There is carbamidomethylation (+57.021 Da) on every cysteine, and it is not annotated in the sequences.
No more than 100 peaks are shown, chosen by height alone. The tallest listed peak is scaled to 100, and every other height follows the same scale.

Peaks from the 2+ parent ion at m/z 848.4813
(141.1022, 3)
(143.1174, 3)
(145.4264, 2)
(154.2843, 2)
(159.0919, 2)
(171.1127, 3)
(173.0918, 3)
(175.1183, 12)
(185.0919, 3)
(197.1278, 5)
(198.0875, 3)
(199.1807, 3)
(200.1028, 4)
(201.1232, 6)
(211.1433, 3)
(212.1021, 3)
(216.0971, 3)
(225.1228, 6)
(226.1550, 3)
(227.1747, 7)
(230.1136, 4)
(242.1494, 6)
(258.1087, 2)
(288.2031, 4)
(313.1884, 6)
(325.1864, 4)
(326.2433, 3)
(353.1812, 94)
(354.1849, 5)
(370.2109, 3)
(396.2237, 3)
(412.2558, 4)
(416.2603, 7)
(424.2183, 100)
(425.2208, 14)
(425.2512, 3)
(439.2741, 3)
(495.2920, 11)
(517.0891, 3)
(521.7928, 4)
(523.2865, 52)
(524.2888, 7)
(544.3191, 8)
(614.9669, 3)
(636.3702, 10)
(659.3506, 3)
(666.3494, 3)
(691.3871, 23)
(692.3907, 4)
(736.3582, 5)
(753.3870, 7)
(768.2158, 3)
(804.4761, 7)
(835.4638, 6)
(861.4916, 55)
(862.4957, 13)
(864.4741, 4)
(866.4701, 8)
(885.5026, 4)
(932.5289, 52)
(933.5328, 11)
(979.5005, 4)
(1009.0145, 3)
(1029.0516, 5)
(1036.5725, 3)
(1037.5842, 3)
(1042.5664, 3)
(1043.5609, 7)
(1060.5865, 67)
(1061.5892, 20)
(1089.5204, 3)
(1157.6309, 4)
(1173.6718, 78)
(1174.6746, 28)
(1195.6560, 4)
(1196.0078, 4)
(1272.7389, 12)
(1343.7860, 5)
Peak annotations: 424.2183 = b4; 353.1812 = b3; 1173.6718 = y10; 1060.5865 = y9; 861.4916 = y7; 523.2865 = b5; 932.5289 = y8; 1174.6746 = y10 isotope; 691.3871 = y5; 1061.5892 = y9 isotope; 425.2208 = b4 isotope; 862.4957 = y7 isotope; 1272.7389 = y11; 175.1183 = y1; 933.5328 = y8 isotope; 495.2920 = a5; 636.3702 = b6; 544.3191 = y4; 1043.5609 = y9-NH3; 524.2888 = b5 isotope; 804.4761 = y6; 416.2603 = y3; 835.4638 = b8; 242.1494 = IQ internal; 225.1228 = b2; 313.1884 = IQA internal; 1343.7860 = y12; 197.1278 = a2; 354.1849 = b3 isotope; 288.2031 = y2; 692.3907 = y5 isotope; 200.1028 = QA internal; 412.2558 = IQAV internal; 325.1864 = a3; 171.1127 = AV internal; 396.2237 = a4; 143.1174 = AV-CO internal
Shortlist:
1. [Gln->pyro-Glu]-QIQAVIQAGIFQQLR, probability 99%
Mods: cyclisation to pyroglutamate on the N-terminus
Chemical formula: C77H126N22O21
Calculated mass: 1694.9468 Da
Intensity explained: 84%
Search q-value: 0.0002
Source protein: Importin subunit alpha (Pen, P52295)
Measured neutral mass: 1694.948 Da
Order not fixed by the main ion series: Q1-I2

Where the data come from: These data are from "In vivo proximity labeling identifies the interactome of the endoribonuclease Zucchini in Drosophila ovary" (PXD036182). The sample analysed here came from Drosophila melanogaster. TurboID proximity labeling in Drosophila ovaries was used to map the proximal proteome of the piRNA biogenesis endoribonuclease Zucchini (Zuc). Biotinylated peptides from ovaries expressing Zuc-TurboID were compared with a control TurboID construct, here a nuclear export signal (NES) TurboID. Conditions of this sample: material: ovary; extract: streptavidin-enriched biotinylated peptides. The digesting enzyme was trypsin. Acquisition: HCD on Orbitrap Eclipse.